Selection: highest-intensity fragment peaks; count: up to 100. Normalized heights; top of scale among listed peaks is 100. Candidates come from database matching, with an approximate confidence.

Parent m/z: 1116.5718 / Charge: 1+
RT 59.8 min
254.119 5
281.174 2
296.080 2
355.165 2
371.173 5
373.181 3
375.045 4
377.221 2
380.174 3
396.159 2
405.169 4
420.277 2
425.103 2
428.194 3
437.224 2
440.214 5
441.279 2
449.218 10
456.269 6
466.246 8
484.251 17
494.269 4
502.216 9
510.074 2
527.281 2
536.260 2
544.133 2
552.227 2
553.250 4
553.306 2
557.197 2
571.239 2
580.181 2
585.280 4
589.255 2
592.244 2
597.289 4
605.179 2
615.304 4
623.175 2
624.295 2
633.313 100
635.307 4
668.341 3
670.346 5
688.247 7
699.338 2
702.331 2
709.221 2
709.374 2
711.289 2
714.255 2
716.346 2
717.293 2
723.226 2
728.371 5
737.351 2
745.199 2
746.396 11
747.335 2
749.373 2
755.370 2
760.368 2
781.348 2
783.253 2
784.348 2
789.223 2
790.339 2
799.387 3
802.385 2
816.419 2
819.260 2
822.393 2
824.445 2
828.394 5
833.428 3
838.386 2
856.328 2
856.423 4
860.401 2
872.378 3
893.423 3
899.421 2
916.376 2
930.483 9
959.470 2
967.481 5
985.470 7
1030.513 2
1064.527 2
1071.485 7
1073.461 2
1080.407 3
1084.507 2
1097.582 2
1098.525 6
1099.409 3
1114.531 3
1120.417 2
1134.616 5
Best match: WPSLPSSTEL
Conf.: 0.99
Elemental formula: C51H77N11O17
Monoisotopic mass: 1115.5499 Da
Intensity explained: 47%
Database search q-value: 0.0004
Protein match: Golgi reassembly-stacking protein 1 (GORASP1, Q9BQQ3)
Measured neutral mass: 1115.565 Da
Stretches of unproven order: none
Peak labels: b(3) 371.17 | SSTE internal 405.17 | y(4) 449.22 | a(4) 456.27 | b(4) 484.25 | PSSTE internal 502.22 | y(5) 536.26 | y(6)-H2O 615.30 | y(6) 633.31 | b(6) 668.34 | y(7) 746.40 | b(7) 755.37 | y(8) 833.43 | b(8) 856.42 | y(9) 930.48 | b(9) 985.47

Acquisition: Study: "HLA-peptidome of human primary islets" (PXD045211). This one is from Homo sapiens. The study asks how interferon-alpha changes the HLA class I peptide repertoire presented by pancreatic beta cells, relevant to type 1 diabetes. This dataset holds the validation arm: HLA-I-bound peptides eluted from untreated primary human islet preparations from two non-diabetic donors, each injected twice. The workflow contained no protease digestion step. The mass spectrometer used for acquisition was timsTOF SCP.